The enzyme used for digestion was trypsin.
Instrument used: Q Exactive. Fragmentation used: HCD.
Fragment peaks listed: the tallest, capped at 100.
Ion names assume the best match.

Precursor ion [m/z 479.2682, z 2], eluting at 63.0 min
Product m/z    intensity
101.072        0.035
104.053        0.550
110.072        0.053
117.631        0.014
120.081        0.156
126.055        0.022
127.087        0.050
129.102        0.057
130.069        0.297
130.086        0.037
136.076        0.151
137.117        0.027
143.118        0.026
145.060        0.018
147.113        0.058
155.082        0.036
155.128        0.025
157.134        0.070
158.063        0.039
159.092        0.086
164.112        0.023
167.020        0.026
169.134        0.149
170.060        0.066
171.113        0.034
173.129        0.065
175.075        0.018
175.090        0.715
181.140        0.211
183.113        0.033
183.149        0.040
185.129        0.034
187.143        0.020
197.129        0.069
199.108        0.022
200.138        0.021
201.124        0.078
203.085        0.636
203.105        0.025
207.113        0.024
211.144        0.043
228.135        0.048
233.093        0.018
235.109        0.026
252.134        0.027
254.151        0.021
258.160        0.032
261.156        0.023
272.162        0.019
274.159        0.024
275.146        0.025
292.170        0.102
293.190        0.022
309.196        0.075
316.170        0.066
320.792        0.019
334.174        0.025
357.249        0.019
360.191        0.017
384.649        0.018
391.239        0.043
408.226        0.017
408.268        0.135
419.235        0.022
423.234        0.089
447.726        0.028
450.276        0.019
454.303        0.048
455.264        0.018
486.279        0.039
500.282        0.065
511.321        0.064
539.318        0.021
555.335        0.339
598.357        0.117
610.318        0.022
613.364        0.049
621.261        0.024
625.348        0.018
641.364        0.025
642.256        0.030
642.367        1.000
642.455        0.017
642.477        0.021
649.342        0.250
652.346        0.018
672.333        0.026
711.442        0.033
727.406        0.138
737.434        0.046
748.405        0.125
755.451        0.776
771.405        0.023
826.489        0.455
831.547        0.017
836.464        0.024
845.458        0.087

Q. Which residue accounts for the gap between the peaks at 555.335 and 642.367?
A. The step is 87.032; serine (S) has residue mass 87.032 and matches it.

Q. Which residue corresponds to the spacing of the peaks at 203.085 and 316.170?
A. Spacing 113.085 -> leucine or isoleucine (L/I), residue mass 113.084.

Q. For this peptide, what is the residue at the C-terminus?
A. Arginine, i.e. R.

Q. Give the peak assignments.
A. 642.37 (y5); 755.45 (y6); 175.09 (a2); 203.09 (b2); 104.05 (Imm-M); 826.49 (y7); 555.34 (y4); 649.34 (b6); 181.14 (y1); 120.08 (Imm-F); 408.27 (y3); 292.17 (y2-NH3); 201.12 (LS internal); 309.20 (y2); 157.13 (AL-CO internal); 316.17 (b3); 173.13 (LS-CO internal); 228.14 (VQ internal); 737.43 (y6-H2O); 391.24 (y3-NH3); 101.07 (Imm-Q); 185.13 (AL internal); 183.11 (LS-H2O internal); 235.11 (SF internal); 334.17 (SFV internal); 207.11 (SF-CO internal); 164.11 (y1-NH3); 254.15 (ALS-H2O internal); 200.14 (VQ-CO internal); 272.16 (ALS internal)

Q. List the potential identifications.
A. MALSFVQR[Label:13C(6)] (confidence 99%)

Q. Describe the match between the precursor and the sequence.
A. The theoretical m/z is 479.2677, which gives an error of +1.0 ppm.

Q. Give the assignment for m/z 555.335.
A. m/z 555.335 is y4: the last 4 residues (FVQR), charge 1+.

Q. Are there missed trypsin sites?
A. No, none.

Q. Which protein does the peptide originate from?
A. COP9 signalosome complex subunit 1 (GPS1, Q13098), residues 77 to 84.